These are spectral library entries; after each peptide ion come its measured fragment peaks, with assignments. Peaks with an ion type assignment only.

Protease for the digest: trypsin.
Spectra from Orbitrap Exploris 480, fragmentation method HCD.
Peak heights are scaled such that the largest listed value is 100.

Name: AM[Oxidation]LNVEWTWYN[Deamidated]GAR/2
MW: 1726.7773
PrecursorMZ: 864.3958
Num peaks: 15
136.076 27 immonium Y
159.092 100 immonium W
175.119 31 y1
219.080 68 b2
303.177 94 y3
418.205 45 y4
545.276 47 b5
581.268 25 y5
767.346 28 y6
868.395 49 y7
1054.472 61 y8
1183.515 83 y9
1282.586 33 y10
1396.637 35 y11
1509.709 29 y12
Match confidence: almost certain